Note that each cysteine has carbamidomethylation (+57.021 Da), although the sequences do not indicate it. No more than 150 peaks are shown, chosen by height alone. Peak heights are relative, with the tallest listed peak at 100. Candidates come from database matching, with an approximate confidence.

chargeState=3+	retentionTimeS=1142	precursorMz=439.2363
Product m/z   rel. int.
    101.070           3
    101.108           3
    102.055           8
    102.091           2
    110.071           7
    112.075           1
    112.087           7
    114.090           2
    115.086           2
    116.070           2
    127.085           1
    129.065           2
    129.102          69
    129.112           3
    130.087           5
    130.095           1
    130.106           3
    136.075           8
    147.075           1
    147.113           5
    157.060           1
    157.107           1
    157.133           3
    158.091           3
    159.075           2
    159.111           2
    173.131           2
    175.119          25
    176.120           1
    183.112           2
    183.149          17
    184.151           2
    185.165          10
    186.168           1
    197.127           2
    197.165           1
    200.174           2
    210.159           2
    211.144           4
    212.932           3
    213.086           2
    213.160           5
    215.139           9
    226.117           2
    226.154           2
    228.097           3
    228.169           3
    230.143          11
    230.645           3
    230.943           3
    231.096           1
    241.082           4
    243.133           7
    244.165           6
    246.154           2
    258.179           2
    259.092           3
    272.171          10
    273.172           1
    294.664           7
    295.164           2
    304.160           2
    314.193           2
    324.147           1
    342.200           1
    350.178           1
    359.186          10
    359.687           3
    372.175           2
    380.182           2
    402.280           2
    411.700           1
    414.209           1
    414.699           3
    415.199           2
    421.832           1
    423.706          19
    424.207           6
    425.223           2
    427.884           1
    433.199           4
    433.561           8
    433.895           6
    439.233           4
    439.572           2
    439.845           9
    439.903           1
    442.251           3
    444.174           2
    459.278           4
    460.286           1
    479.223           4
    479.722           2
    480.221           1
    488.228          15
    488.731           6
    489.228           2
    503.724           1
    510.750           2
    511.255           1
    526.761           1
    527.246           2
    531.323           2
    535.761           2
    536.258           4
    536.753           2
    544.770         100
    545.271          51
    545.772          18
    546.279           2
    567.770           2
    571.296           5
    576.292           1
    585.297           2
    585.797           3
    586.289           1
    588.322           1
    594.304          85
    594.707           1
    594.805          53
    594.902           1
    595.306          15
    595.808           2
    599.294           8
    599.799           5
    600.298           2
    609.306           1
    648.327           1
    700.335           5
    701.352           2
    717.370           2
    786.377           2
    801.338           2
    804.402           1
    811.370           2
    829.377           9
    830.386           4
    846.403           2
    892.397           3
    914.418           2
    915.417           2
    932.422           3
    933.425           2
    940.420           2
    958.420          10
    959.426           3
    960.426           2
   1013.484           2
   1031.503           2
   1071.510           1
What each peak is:
175.119 y1 +R
459.278 y3 +QR
230.143 y3^2+
588.322 y4 +E
294.664 y4^2+
717.370 y5 +E
359.186 y5^2+
846.403 y6 +E
423.706 y6^2+
488.228 y7^2+ +E
544.770 y8^2+ +L
594.304 y9^2+ +V
228.169 b2 +KV
571.296 b9^2+
157.107 y1-H2O
158.091 y1-NH3
314.193 y2-NH3
442.251 y3-NH3
700.335 y5-NH3
350.178 y5-H2O^2+
829.377 y6-NH3
414.699 y6-H2O^2+
958.420 y7-NH3
479.223 y7-H2O^2+
1071.510 y8-NH3
535.761 y8-H2O^2+
536.258 y8-NH3^2+
585.297 y9-H2O^2+
585.797 y9-NH3^2+
210.159 b2-H2O
211.144 b2-NH3
101.108 a1
200.174 a2
433.561 precursor-NH3^3+
439.233 precursor^3+
185.165 int. VL-CO
213.160 int. VL
215.139 int. LE-CO
231.096 int. EE-CO
241.082 int. EE-H2O
243.133 int. LE
259.092 int. EE
342.200 int. VLE
372.175 int. LEE
414.209 int. EQR
101.070 Q immonium
102.055 E immonium
112.087 R-NH3 immonium
176.120 y1 13C
186.168 int. VL-CO 13C
230.645 y3^2+ 13C
295.164 y4^2+ 13C
359.687 y5^2+ 13C
415.199 y6-H2O^2+ 13C
424.207 y6^2+ 13C
433.895 precursor-NH3^3+ 13C
439.572 precursor^3+ 13C
439.903 precursor^3+ 13C2
479.722 y7-H2O^2+ 13C
480.221 y7-H2O^2+ 13C2
488.731 y7^2+ 13C
489.228 y7^2+ 13C2
545.271 y8^2+ 13C
545.772 y8^2+ 13C2
546.279 y8^2+ 13C3
594.805 y9^2+ 13C
595.306 y9^2+ 13C2
595.808 y9^2+ 13C3
830.386 y6-NH3 13C
959.426 y7-NH3 13C
960.426 y7-NH3 13C2
Proposed peptide: KVLEEEEQRR
Est. probability: 99%
Not ruled out: none close
PTMs: none
Calculated mass: 1314.6892 Da
Precursor error: -1.6 ppm
Bonds covered: 8 of 9
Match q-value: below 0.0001
Species: Homo sapiens
Residues whose order the peaks leave open: Q8-R9

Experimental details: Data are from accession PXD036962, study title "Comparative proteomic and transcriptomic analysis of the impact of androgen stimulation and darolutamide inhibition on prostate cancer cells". Organism(s): Homo sapiens. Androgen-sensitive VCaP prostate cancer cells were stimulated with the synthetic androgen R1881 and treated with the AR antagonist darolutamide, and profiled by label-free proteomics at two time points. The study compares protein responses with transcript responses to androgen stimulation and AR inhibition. Conditions of this sample: strain: VCaP; material: prostate cancer cell line. For digestion, trypsin was used. Setup: Q Exactive Plus, HCD.